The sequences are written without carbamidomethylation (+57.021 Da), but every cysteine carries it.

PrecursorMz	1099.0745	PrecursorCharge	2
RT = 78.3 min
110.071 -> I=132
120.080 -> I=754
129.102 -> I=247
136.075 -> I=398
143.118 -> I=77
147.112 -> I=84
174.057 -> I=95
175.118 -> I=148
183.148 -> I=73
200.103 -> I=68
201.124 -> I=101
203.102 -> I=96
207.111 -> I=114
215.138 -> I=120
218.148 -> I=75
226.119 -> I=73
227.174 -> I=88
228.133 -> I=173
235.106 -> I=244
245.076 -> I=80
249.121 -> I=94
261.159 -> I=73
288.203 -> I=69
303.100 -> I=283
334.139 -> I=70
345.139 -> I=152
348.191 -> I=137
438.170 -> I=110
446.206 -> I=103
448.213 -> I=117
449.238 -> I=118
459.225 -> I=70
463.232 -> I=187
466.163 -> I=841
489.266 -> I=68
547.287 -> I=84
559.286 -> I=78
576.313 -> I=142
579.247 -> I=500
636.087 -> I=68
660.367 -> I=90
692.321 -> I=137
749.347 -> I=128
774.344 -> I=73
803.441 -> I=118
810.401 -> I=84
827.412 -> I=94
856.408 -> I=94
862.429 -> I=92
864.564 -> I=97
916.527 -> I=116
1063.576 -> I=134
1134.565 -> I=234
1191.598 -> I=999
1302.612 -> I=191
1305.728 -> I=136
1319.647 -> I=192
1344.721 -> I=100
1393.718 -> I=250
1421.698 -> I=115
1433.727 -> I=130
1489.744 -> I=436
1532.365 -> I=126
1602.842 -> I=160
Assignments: 120.080 [imm(F)] | 129.102 [y1-H2O] | 147.112 [y1] | 201.124 [y2-NH3] | 207.111 [a2] | 218.148 [y2] | 235.106 [b2] | 345.139 [internal TQD] | 348.191 [b3] | 446.206 [y4-NH3] | 449.238 [b4] | 463.232 [y4] | 559.286 [b5-H2O] | 576.313 [y5] | 692.321 [b6] | 803.441 [y7] | 916.527 [y8] | 1063.576 [y9] | 1134.565 [b10] | 1305.728 [y11] | 1602.842 [y14-H2O]
Call: SFLTQDLSLEFLNLINMAK [90%]
Molecular formula: C100H161N23O30S
Calculated mass: 2196.1500 Da
Cleavages seen: 12 of 18
From protein: Coiled-coil domain-containing protein 141 (Ccdc141, E9Q8Q6)
Protein positions: 617-635
Stretches of unproven order: S1-F2, Q5-D6, L7-S8, L9-E10, N13-L14, N16-M17

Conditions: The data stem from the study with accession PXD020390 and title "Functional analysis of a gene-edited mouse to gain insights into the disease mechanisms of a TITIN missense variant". Sample origin: Mus musculus. The study characterises a CRISPR-edited mouse carrying the titin A178D missense variant, which is linked to non-compaction and dilated cardiomyopathy, to find the disease mechanism. Unsupervised proteomics compared hearts from wild-type and homozygous A178D littermates, with the myofilament and cytoplasmic protein fractions analysed separately. Conditions of this sample: material: heart. Digestion enzyme: trypsin. Measurements were performed with Q Exactive as the instrument.